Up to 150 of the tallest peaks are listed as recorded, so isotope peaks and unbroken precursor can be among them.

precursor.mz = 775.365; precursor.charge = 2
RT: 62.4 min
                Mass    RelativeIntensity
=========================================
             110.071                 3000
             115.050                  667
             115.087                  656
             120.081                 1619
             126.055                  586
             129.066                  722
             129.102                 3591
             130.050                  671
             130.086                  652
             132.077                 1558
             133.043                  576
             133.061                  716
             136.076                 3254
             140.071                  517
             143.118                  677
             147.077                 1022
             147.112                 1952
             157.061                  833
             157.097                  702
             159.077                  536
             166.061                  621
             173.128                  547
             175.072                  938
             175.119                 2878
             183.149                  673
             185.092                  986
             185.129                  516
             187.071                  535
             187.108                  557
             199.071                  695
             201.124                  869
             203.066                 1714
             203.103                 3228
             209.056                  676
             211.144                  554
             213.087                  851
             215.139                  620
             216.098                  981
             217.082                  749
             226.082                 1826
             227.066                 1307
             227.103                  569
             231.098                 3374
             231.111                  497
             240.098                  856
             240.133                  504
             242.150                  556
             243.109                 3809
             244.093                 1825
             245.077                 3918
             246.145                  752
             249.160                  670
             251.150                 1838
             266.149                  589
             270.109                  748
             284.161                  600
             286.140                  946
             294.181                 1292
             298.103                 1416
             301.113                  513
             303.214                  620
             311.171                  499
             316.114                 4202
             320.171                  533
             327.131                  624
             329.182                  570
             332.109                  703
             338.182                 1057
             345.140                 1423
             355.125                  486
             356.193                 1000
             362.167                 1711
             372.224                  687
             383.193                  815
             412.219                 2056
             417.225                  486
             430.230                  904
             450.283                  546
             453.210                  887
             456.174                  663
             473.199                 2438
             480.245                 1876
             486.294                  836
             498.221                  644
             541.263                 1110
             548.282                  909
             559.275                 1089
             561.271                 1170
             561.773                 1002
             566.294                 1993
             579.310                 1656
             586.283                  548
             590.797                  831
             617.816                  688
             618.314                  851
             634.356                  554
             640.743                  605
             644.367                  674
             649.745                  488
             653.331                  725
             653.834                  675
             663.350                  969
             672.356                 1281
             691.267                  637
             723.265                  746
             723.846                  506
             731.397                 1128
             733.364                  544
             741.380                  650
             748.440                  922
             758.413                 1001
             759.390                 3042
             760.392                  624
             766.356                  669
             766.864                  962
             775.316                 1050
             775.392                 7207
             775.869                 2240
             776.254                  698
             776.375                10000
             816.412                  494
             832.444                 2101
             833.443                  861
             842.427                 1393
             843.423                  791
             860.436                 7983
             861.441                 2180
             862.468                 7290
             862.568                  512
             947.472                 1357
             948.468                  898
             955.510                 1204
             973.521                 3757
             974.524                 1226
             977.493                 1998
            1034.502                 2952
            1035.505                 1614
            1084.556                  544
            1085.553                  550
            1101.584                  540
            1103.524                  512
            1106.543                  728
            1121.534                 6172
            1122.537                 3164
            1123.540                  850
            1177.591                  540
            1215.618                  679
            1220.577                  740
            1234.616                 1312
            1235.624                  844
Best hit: EDALSSDTSGHFKR (99%)
Elemental formula: C64H100N20O25
Share of listed intensity explained: 25%
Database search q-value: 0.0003
Species: Bos taurus
Neutral mass: 1548.715 Da
Specificity: one end was not made by the enzyme
Order taken from the database: E1-D2, G10-H11
Fragment assignments: 110.071 (H immonium); 120.081 (F immonium); 175.119 (y1); 217.082 (a2); 227.066 (b2-H2O); 245.077 (b2); 298.103 (b3-H2O); 303.214 (y2); 316.114 (b3); 450.283 (y3); 498.221 (b5-H2O); 561.271 (y10^2); 561.773 (y10^2 M+1); 617.816 (y11^2); 618.314 (y11^2 M+1); 644.367 (y5); 653.331 (y12^2); 653.834 (y12^2 M+1); 731.397 (y6); 766.356 (precursor-H2O^2); 766.864 (precursor-H2O^2 M+1); 832.444 (y7); 833.443 (y7 M+1); 947.472 (y8); 948.468 (y8 M+1); 1034.502 (y9); 1035.505 (y9 M+1); 1103.524 (y10-H2O); 1121.534 (y10); 1122.537 (y10 M+1); 1123.540 (y10 M+2); 1234.616 (y11); 1235.624 (y11 M+1)

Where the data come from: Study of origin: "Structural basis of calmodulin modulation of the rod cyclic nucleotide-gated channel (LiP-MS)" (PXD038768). Sample species: Bos taurus. Sample conditions: material: rod outer segment membranes. The peptides come from proteins digested with trypsin. The instrument in this experiment was Orbitrap Exploris 480; ions were fragmented by HCD.